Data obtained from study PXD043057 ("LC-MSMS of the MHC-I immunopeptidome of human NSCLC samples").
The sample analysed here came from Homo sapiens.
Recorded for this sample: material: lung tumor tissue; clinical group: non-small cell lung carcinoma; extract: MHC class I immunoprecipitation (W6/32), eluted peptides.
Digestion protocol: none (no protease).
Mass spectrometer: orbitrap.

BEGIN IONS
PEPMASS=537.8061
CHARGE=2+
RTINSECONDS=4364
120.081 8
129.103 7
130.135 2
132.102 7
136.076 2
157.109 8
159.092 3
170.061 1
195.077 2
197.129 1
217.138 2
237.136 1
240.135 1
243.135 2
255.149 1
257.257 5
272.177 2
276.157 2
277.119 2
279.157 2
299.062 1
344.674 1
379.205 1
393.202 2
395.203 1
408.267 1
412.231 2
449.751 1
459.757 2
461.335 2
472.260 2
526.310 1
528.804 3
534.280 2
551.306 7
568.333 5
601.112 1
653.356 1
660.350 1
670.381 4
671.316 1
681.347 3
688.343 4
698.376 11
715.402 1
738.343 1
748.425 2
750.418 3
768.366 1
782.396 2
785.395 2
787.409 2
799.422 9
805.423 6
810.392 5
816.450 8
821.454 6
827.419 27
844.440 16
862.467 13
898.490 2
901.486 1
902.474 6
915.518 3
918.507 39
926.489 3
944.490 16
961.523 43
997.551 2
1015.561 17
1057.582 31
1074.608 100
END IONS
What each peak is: {"132.102": "y1 +L", "750.418": "y6", "821.454": "y7 +A", "918.507": "y8 +P", "459.757": "y8²⁺", "412.231": "b4", "568.333": "b5 +R", "715.402": "b6 +F", "844.440": "b7 +E", "472.260": "b8²⁺ +V", "901.486": "y8-NH3", "237.136": "b2-NH3", "395.203": "b4-NH3", "551.306": "b5-NH3", "276.157": "b5-NH3²⁺", "698.376": "b6-NH3", "827.419": "b7-NH3", "926.489": "b8-NH3", "816.450": "a7", "528.804": "p-H2O²⁺", "1074.608": "p", "688.343": "internal PASRFE", "120.081": "F immonium"}
Top hit: RPASRFEVL
Reliability: 99%
Runners-up: none found
Mods: none | Chemical formula: C48H79N15O13 | Calculated mass: 1073.5982 Da | Bond coverage: 8 of 8 | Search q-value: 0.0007 | Protein: Chondroitin sulfate synthase 2 (CHPF, Q8IZ52) | Protein positions: 384-392 | Protein's organism: Homo sapiens | Measured neutral mass: 1073.598 Da | Residues whose order the peaks leave open: none